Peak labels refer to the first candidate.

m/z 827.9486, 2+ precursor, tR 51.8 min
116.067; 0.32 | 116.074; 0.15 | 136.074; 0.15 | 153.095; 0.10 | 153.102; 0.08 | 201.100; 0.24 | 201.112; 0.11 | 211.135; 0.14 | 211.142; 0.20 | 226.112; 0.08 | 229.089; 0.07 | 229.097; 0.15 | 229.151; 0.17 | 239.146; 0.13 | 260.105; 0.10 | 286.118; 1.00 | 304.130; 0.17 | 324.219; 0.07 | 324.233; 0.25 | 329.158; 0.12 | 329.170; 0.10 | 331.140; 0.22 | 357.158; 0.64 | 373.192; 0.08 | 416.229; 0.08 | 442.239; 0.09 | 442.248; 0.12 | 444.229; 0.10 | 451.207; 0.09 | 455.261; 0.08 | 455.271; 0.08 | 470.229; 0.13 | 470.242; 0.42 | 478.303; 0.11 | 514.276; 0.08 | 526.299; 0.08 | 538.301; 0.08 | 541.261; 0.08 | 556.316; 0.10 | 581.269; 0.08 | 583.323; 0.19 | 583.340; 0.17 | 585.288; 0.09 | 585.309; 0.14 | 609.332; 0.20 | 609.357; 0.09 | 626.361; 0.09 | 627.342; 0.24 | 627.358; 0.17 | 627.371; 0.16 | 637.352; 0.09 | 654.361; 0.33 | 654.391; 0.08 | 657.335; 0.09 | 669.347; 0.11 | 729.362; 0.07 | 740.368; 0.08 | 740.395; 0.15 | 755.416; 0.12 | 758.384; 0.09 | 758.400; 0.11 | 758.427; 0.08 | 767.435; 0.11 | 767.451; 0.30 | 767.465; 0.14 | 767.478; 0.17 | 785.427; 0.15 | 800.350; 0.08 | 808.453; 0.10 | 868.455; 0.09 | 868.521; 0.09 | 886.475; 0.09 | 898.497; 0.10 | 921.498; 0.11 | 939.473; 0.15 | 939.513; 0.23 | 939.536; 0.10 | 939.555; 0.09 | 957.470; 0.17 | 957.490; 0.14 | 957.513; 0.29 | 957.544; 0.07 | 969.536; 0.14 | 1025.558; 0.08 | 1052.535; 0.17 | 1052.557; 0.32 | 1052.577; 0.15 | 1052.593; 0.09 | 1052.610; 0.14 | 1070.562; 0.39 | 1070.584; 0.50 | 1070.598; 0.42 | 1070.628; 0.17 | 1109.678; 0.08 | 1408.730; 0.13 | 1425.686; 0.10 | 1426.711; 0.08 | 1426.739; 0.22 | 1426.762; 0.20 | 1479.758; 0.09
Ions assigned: 116.074 [y(1)], 229.151 [y(2)], 585.309 [y(6)], 304.130 [b(3)], 514.276 [b(5)], 627.358 [b(6)], 758.400 [b(7)], 886.475 [b(8)], 957.490 [b(9)], 1070.584 [b(10)], 1426.739 [b(14)], 211.142 [y(2)-H2O], 286.118 [b(3)-H2O], 609.332 [b(6)-H2O], 740.395 [b(7)-H2O], 868.455 [b(8)-H2O], 939.473 [b(9)-H2O], 1052.557 [b(10)-H2O], 1408.730 [b(14)-H2O], 260.105 [int(MGA)], 324.233 [int(PLL)], 357.158 [int(PMGA)], 373.192 [int(LMQ)], 444.229 [int(LMQA)], 455.271 [int(PLLM)], 470.242 [int(PMGAL)], 583.340 [int(PLLMQ)], 654.361 [int(PLLMQA)]
Peptide: MATPLLMQALPMGALP
ID confidence: 0.99
Error: +10.3 ppm; Bond coverage: 9 of 15; From protein: HLA class II histocompatibility antigen gamma chain (CD74, P04233)

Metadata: Source species: Homo sapiens. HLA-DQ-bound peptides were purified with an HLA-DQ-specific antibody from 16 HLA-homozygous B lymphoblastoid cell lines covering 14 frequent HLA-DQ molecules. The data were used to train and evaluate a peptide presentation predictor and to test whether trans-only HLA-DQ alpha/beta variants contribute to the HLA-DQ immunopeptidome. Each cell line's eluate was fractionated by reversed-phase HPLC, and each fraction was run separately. Proteolytic digestion was not part of the sample preparation. Measured on TripleTOF 5600.